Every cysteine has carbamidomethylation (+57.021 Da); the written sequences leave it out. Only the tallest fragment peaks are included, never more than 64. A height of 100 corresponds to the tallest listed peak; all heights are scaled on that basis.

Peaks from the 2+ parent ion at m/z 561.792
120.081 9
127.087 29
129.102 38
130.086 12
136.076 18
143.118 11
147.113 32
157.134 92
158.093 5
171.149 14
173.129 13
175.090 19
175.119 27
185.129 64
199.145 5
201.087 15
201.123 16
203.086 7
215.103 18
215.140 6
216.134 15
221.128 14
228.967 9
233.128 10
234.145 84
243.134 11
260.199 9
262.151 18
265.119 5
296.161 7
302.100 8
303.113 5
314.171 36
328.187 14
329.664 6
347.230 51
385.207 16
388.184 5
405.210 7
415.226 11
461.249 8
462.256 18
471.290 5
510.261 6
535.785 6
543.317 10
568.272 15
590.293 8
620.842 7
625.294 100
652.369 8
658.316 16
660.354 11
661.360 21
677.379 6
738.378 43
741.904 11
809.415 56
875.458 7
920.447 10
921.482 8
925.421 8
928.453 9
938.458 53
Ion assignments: y1 +R at 175.119; y3 +TE at 405.210; y4 +Y at 568.272; y5 +G at 625.294; y6 +I at 738.378; y7 +A at 809.415; y8 +E at 938.458; b2 +AL at 185.129; b3 +E at 314.171; b4 +A at 385.207; y1-NH3 at 158.093; y3-NH3 at 388.184; y8-H2O at 920.447; b3-H2O at 296.161; a2 at 157.134; internal-EA at 201.087; internal-LE-CO at 215.140; internal-LE at 243.134; internal-YT at 265.119; imm Y at 136.076
ID: ALEAIGYTER
Estimated confidence: 99%
Next best: none
Modifications: none | Molecular formula: C49H79N13O17 | Matched intensity: 48% | Bond coverage: 7 of 9 | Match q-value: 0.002 | Neutral mass: 1121.569 Da | Stretches of unproven order: A1-L2, T8-E9

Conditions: The protein sample was treated with trypsin for digestion. The measurements used Orbitrap Exploris 480 as the mass spectrometer and HCD for fragmentation.